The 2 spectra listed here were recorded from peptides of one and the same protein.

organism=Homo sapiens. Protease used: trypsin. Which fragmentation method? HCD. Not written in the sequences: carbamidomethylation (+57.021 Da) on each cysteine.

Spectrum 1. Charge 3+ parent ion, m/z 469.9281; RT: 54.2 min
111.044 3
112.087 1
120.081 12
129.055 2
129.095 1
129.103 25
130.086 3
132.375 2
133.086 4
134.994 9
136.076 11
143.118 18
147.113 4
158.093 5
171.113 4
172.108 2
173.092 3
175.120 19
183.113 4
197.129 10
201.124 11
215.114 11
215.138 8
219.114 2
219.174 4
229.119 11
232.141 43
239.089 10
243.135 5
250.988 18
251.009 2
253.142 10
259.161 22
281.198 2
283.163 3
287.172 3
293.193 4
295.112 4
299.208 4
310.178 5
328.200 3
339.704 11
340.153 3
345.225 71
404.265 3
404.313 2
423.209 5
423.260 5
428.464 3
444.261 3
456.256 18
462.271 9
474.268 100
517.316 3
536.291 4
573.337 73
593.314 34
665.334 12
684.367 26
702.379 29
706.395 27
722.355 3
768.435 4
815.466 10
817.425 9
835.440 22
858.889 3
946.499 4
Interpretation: GLKYMLEVEIGR (99%)
Labelled peaks:
| m/z | ion |
|---|---|
| 474.27 | y4 |
| 573.34 | y5 |
| 345.23 | y3 |
| 232.14 | y2 |
| 593.31 | b5 |
| 702.38 | y6 |
| 706.40 | b6 |
| 684.37 | y6-18 |
| 835.44 | b7 |
| 175.12 | y1 |
| 456.26 | y4-18 |
| 143.12 | a2 |
| 215.11 | y2-17 |
| 136.08 | Y immonium |
| 201.12 | internal EV-28 |
| 229.12 | internal EV |
| 815.47 | y7 |
| 817.43 | b7-18 |
| 462.27 | b4 |
| 215.14 | internal LE-28 |
| 243.14 | internal LE |
| 158.09 | y1-17 |
| 423.21 | internal KYM |
| 295.11 | internal YM |
| 171.11 | b2 |
| 536.29 | internal LKYM |
| 299.21 | b3 |
| 946.50 | y8 |
| 444.26 | b4-18 |
| 328.20 | y3-17 |
| 287.17 | y5^2 |
| 281.20 | b3-18 |
| 112.09 | R-17 immonium |

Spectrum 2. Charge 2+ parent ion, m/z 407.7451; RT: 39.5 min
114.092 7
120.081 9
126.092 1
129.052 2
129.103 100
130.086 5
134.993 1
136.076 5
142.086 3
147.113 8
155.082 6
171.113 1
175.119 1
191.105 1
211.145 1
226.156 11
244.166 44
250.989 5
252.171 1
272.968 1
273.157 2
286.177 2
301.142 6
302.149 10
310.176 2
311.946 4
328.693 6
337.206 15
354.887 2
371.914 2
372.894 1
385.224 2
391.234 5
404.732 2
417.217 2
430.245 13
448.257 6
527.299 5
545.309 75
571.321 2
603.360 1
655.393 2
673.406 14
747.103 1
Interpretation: (+42.01)-VKPGFPK (99%)
Labelled peaks:
| m/z | ion |
|---|---|
| 129.10 | y1-18 |
| 545.31 | y5 |
| 244.17 | y2 |
| 337.21 | y6^2 |
| 673.41 | y6 |
| 430.25 | y4-18 |
| 226.16 | y2-18 |
| 302.15 | internal PGF |
| 120.08 | F immonium |
| 147.11 | y1 |
| 114.09 | a1 |
| 448.26 | y4 |
| 328.69 | y6-17^2 |
| 155.08 | internal PG |
| 130.09 | y1-17 |
| 391.23 | y3 |
| 142.09 | b1 |
| 273.16 | y5^2 |
| 571.32 | b5 |
| 252.17 | b2-18 |

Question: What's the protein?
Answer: Cystatin-F (CST7, O76096).

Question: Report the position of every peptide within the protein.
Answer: VKPGFPK (34-40), GLKYMLEVEIGR (85-96).

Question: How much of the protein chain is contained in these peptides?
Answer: Of 145 residues, they cover 19 (13%).